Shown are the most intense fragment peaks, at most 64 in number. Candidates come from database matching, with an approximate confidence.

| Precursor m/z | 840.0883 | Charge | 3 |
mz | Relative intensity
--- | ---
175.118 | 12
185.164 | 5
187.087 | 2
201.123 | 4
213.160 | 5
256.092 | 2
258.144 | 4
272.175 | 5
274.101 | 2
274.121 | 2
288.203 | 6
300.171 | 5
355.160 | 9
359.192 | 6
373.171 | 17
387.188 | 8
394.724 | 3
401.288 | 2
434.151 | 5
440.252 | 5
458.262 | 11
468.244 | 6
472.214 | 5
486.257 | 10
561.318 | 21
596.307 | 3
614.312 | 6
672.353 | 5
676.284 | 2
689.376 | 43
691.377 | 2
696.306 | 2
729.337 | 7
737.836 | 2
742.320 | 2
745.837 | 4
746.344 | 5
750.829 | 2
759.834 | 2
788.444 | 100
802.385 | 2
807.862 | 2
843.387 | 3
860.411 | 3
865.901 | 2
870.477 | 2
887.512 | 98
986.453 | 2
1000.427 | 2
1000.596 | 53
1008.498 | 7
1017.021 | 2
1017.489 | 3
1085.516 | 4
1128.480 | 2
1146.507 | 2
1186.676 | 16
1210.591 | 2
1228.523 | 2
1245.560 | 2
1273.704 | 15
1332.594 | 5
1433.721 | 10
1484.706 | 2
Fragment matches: 175.118 is y1 | 185.164 is int(LV-CO) | 213.160 is int(LV) | 256.092 is int(GTD-H2O) | 258.144 is b3 | 272.175 is int(WL-CO) | 274.101 is int(GTD) | 274.121 is int(SW) | 288.203 is y2 | 300.171 is int(WL) | 355.160 is b4-H2O | 373.171 is b4 | 387.188 is int(GTDI) | 394.724 is y6 2+ | 401.288 is y3 | 434.151 is int(C(+57.02)SW) | 458.262 is a5 | 468.244 is b5-H2O | 472.214 is int(DNK(+114.04)) | 486.257 is b5 | 561.318 is y4 | 596.307 is b6-H2O | 614.312 is b6 | 672.353 is y5-NH3 | 676.284 is int(K(+114.04)C(+57.02)SW) | 689.376 is y5 | 729.337 is b7 | 750.829 is b12-H2O 2+ | 759.834 is b12 2+ | 788.444 is y6 | 807.862 is b13-NH3 2+ | 843.387 is b8 | 865.901 is b14 2+ | 870.477 is y7-NH3 | 887.512 is y7 | 1000.596 is y8 | 1008.498 is y15-NH3 2+ | 1017.021 is y15 2+ | 1085.516 is b9 | 1186.676 is y9 | 1228.523 is b10-NH3 | 1245.560 is b10 | 1273.704 is y10 | 1332.594 is b11 | 1433.721 is y11
Interpretation: VGTDIQDNK(+114.04)C(+57.02)SWLVVQC(+57.02)LLR, near certain, 99%
Mods: a diglycine remnant of ubiquitin on K9, carbamidomethylation on C10 and carbamidomethylation on C17 | Precursor error: -1.5 ppm | Intensity explained: 91% | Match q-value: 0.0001 | Measured neutral mass: 2517.243 Da | Order not fixed by the main ion series: V1-T3

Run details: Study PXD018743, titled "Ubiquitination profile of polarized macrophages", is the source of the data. Sample organism: Mus musculus. Experimental condition: material: macrophages; treatment: interleukin-4; extract: K-ε-GG ubiquitin remnant peptide enrichment. Enzymatic digestion was performed using trypsin. The mass spectrometer used was Q Exactive, with HCD as the fragmentation method.